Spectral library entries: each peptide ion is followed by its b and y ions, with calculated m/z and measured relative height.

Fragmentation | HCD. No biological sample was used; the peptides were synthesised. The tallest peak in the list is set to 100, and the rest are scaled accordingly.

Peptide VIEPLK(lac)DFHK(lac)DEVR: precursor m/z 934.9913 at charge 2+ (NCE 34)
175.119 34 y1
213.160 43 b2
274.187 24 y2
342.202 8 b3
403.230 18 y3
518.257 14 y4
559.267 3 y8²⁺
659.325 31 y9²⁺
715.867 13 y10²⁺
718.373 30 y5
764.394 100 y11²⁺
828.915 10 y12²⁺
855.432 35 y6
1002.500 52 y7
1117.527 63 y8
1317.643 39 y9
1430.727 13 y10
1527.780 65 y11
1656.823 15 y12

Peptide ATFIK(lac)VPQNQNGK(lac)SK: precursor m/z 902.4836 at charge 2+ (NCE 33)
147.113 1 y1
173.092 1 b2
234.145 2 y2
320.160 10 b3
433.245 8 b4
434.261 1 y3
491.282 4 y4
536.773 5 y9²⁺
605.325 5 y5
633.361 8 b5
732.429 2 b6
733.384 2 y6
829.482 3 b7
847.427 9 y7
975.485 2 y8
1072.538 100 y9
1171.607 19 y10
1371.723 8 y11
1484.807 1 y12
1631.875 1 y13

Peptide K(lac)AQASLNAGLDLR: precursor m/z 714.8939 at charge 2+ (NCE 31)
175.119 28 y1
272.160 82 b2
288.203 100 y2
379.711 1 y7²⁺
400.219 77 b3
403.230 16 y3
436.253 2 y8²⁺
457.241 3 b9²⁺
471.256 22 b4
479.769 1 y9²⁺
515.288 1 y10²⁺
516.314 6 y4
558.288 9 b5
573.336 35 y5
579.317 7 y11²⁺
627.838 1 b12²⁺
644.373 24 y6
671.372 7 b6
758.416 40 y7
785.415 3 b7
871.500 29 y8
958.532 82 y9
1026.558 1 b10
1029.569 82 y10
1141.585 9 b11
1157.627 65 y11
1228.664 20 y12

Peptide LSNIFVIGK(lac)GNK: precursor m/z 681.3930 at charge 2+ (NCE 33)
147.113 6 y1
201.123 10 b2
261.156 8 y2
315.166 50 b3
318.177 18 y3
344.703 1 y6²⁺
428.250 10 b4
518.293 14 y4
575.315 60 y5
575.319 60 b5
674.387 5 b6
688.399 53 y6
787.467 51 y7
787.471 51 b7
934.536 100 y8
1047.620 15 y9
1161.663 9 y10
1248.695 8 y11